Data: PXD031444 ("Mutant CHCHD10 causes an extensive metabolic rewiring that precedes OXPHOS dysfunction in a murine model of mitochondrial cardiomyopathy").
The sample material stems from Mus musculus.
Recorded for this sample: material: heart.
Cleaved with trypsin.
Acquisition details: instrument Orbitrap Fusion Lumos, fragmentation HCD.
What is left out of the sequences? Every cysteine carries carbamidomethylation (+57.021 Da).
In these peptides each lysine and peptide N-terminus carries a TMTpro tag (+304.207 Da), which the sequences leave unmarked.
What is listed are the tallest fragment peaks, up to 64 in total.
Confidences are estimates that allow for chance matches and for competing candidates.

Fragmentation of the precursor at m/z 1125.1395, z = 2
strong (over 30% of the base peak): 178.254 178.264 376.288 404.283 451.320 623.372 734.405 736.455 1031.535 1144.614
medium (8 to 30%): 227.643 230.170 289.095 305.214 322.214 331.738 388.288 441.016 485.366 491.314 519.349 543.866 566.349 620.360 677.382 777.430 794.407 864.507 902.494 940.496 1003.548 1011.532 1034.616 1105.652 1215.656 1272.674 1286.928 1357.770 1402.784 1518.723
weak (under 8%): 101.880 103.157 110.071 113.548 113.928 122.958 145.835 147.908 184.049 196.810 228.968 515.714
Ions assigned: 451.320 y1 | 1031.535 b8 | 623.372 y3 | 404.283 b1 | 734.405 b5 | 1144.614 b9 | 376.288 a1 | 736.455 y4 | 305.214 intact tag | 1215.656 b10 | 902.494 b7 | 677.382 b4 | 1034.616 y7 | 620.360 b3 | 1105.652 y8 | 566.349 y2 | 864.507 y5 | 491.314 b2 | 1272.674 b11
Sequences that fit:
- VSEGGPAEIAGLQIGDK: 99%
Formula: C86[13C]14H167N21[15N]4O32 | Matched intensity: 57% | Bonds covered: 15 of 16 | Organism: Mus musculus